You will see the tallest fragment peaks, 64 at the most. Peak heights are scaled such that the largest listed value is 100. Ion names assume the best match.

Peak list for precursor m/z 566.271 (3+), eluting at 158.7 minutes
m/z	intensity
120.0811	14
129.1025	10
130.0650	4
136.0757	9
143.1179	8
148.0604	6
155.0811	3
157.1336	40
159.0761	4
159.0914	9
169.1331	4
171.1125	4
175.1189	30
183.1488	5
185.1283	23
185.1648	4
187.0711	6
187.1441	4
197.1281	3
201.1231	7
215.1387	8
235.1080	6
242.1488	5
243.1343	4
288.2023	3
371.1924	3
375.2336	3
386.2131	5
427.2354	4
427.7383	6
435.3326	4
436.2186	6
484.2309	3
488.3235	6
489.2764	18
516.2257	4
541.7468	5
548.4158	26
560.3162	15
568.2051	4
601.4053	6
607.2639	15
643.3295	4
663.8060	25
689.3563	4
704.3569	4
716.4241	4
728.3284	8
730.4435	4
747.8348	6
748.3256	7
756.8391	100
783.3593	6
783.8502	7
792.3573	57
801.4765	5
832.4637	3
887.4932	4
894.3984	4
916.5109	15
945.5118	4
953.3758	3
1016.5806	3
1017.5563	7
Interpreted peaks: 143.1179 AV-CO internal | 157.1336 a2 | 159.0761 SA internal | 171.1125 AV internal | 175.1189 y1 | 185.1283 b2 | 187.0711 GE internal | 215.1387 EL-CO internal | 242.1488 b3 | 243.1343 EL internal | 371.1924 b4 | 489.2764 y5 | 541.7468 y11++ | 560.3162 y6 | 607.2639 y12++ | 663.8060 y13++ | 689.3563 y7 | 728.3284 y14++ | 747.8348 y15-H2O++ | 748.3256 y15-NH3++ | 756.8391 y15++ | 783.3593 y16-H2O++ | 783.8502 y16-NH3++ | 792.3573 y16++ | 894.3984 b9
Possible peptides:
  LAGELMDAANEAGSAVR plus a sodium ion in place of a proton (+21.982 Da), site not determined: very likely
Observed mass: 1695.791 Da

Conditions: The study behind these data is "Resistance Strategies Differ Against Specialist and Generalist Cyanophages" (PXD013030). Experimental condition: organism: Synechococcus; treatment: cyanophage infection. Enzyme used for proteolysis: trypsin. The measurements used Q Exactive as the mass spectrometer and HCD for fragmentation.